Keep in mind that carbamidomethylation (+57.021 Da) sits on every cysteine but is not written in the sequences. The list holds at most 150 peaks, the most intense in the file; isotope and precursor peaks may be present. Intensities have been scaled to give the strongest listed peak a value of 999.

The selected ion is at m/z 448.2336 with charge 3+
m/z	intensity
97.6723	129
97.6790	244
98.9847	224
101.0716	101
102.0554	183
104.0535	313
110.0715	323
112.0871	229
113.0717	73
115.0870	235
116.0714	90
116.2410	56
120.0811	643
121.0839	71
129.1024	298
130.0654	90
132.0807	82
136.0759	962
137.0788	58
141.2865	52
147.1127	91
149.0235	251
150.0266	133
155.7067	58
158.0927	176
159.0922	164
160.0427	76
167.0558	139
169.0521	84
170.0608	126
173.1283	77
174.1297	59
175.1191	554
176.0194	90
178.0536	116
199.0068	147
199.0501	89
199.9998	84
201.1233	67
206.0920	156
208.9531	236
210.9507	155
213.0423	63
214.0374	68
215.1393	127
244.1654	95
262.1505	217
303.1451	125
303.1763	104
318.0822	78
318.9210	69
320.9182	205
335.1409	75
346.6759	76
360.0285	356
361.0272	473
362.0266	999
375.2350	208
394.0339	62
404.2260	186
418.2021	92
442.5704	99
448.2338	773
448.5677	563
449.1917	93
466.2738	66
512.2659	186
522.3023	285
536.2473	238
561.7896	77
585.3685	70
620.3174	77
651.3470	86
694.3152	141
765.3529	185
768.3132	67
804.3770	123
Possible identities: {"YRTDREFLSR": "very strong"}
Chemical formula: C58H91N19O18; Monoisotopic mass: 1341.6789 Da; Mass error: +0.0 ppm; Matched intensity: 40%; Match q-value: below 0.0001; Source protein: GTP-binding protein-like protein (LtaPh_2602600, A0A640KJ98); Position in protein: 398-407; Species: Leishmania tarentolae; Observed mass: 1341.679 Da
Annotated peaks: 175.1191 = y1; 262.1505 = y2; 375.2350 = y3; 522.3023 = y4; 651.3470 = y5; 404.2260 = y6++; 512.2659 = y8++; 536.2473 = b4; 346.6759 = b5++; 158.0927 = y1-NH3; 303.1451 = b2-NH3; 448.2338 = parent+++; 102.0554 = imm E; 112.0871 = imm R-NH3; 120.0811 = imm F; 136.0759 = imm Y; 121.0839 = imm F isotope; 137.0788 = imm Y isotope; 448.5677 = parent+++ isotope

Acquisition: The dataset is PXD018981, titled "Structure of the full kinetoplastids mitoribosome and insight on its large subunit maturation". The study covers Leishmania tarentolae and Trypanosoma cruzi cruzi. enzyme=trypsin. Run on Q Exactive, fragmented with HCD.